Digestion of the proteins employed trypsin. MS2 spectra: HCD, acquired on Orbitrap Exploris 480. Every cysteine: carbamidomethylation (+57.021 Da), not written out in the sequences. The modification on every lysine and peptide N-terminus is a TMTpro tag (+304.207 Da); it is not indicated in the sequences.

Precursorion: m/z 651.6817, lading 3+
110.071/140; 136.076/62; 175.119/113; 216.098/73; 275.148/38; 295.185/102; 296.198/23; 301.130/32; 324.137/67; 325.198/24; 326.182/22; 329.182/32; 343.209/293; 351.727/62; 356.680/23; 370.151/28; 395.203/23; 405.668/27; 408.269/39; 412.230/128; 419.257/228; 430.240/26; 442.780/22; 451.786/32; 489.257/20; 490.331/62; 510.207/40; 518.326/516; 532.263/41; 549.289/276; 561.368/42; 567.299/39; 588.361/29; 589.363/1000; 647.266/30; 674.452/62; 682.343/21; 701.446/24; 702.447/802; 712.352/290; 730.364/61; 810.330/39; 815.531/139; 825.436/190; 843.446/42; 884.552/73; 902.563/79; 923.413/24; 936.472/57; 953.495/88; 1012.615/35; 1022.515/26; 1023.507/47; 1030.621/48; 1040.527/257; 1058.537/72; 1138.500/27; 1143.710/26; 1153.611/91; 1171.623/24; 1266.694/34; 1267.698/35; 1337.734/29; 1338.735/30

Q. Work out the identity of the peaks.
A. y(1) (175.12); y(3) (343.21); y(4) (510.21); y(5) (647.27); y(5)^2 (324.14); y(6) (810.33); y(6)^2 (405.67); y(7) (923.41); y(9) (1138.50); b(1) (419.26); b(2) (518.33); b(3) (589.36); b(4) (702.45); b(5) (815.53); b(6) (902.56); b(7) (1030.62); b(8) (1143.71); y(3)-H2O (325.20); y(3)-NH3 (326.18); y(4)-H3PO4 (412.23); y(5)-H3PO4 (549.29); y(5)-H3PO4^2 (275.15); y(6)-H3PO4 (712.35); y(6)-H3PO4^2 (356.68); y(7)-H3PO4 (825.44); y(8)-H3PO4 (953.50); y(9)-H3PO4 (1040.53); y(10)-H3PO4 (1153.61); y(11)-H3PO4 (1266.69); y(12)-H3PO4 (1337.73); b(6)-H2O (884.55); b(7)-H2O (1012.62); a(2) (490.33); a(3) (561.37); a(4) (674.45); internal SQ (216.10); internal YH (301.13); internal LSQ (329.18); immonium H (110.07); immonium Y (136.08); y(11)-H3PO4 M+1 (1267.70); y(12)-H3PO4 M+1 (1338.74)

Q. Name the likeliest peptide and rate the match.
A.
1. NVALLSQLYHS[Phospho]PAR (prob. 0.99)

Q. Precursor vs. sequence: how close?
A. Compared with the calculated m/z (651.6808), the error amounts to +1.4 ppm.

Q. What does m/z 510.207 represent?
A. m/z: 510.207 | Ion: y(4) | Description: the last 4 residues (SPAR), charge 1+